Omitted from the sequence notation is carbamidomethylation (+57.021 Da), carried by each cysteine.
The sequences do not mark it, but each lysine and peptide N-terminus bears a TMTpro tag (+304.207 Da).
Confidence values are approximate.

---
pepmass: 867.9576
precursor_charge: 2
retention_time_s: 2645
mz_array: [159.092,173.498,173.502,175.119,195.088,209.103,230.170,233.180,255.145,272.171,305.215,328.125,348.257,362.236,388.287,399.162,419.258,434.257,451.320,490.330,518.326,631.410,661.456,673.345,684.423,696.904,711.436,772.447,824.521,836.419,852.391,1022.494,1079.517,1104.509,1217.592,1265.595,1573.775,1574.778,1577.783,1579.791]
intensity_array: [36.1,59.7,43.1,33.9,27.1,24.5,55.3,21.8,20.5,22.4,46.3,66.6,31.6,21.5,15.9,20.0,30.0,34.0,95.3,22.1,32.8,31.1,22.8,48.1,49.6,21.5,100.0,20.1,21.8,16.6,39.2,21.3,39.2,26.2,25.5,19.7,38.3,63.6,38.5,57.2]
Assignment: GGVLGSTGEGCALPR
Confidence in the match: secure
PTMs: only the fixed ones
Chemical formula: C66[13C]7H124N20[15N]2O24S
Theoretical neutral mass: 1733.9055 Da
Mass error: -2.8 ppm
Backbone bonds with an ion: 7 of 14
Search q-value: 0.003
Protein match: Cytoplasmic tRNA 2-thiolation protein 1 (Ctu1, B1WBV0)
Species: Rattus norvegicus
Residues the ladder does not order: G5-E9, G10-L13
Fragment assignments: y(6) = 673.345, tag ion = 305.215, y(1) = 175.119, b(3) = 518.326, b(4) = 631.410, b(2) = 419.258, y(11) = 1104.509, y(12) = 1217.592, y(2) = 272.171, a(3) = 490.330, b(1) = 362.236, y(2)-NH3 = 255.145

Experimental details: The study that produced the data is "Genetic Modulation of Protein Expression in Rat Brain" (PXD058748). Sample species: Rattus norvegicus. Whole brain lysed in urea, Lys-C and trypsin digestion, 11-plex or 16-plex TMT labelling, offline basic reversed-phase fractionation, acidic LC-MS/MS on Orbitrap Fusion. Conditions of this sample: material: whole brain. The digesting enzyme was trypsin. The spectra come from Orbitrap Fusion, and fragmentation was by HCD.